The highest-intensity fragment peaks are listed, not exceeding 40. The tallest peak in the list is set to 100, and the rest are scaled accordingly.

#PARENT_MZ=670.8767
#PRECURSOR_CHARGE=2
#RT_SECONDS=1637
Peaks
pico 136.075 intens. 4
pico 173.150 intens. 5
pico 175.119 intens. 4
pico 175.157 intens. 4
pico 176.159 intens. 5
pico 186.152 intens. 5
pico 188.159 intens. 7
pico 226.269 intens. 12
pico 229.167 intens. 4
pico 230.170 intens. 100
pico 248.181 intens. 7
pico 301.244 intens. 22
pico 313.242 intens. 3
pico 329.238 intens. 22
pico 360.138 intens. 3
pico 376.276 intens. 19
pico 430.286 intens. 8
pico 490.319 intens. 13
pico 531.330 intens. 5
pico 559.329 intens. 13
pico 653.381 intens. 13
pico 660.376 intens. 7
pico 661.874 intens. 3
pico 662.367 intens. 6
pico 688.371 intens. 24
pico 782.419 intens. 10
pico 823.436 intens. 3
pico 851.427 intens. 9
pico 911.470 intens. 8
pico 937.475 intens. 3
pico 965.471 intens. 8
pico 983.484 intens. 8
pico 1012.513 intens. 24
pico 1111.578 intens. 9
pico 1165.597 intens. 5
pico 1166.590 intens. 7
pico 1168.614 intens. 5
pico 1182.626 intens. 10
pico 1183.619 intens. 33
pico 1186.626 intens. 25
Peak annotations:
230.170  tag ion
1012.513  y6+
688.371  b4+
329.238  b1+
301.244  a1+
376.276  y1+
653.381  y3+
490.319  y2+
559.329  b3+
782.419  y4+
851.427  b5+
965.471  b6+
430.286  b2+
911.470  y5+
660.376  a4+
662.367  precursor-NH3++
531.330  a3+
136.075  imm(Y)
823.436  a5+
360.138  int TEE
937.475  a6+
661.874  precursor-H2O++
Proposed peptides:
1. (tmt)-VTEEYNK(tmt) | very high
Modifications: a TMT 6/10/11-plex tag on the N-terminus and a TMT 6/10/11-plex tag on K7
Bonds covered: 6 of 6
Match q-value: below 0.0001
Neutral mass: 1339.739 Da
Residues the ladder does not order: none

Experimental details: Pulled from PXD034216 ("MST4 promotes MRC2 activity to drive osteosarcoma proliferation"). The biological source of the sample is Homo sapiens. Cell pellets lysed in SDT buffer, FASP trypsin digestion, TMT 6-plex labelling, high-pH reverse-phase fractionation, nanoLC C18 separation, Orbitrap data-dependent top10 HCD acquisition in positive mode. The sample: strain: SaOS-2; material: osteosarcoma cells; tmt mix: MST4 overexpression and empty vector control, three replicates each. The digesting enzyme was trypsin. Fragmentation by HCD; spectra measured on Orbitrap Fusion.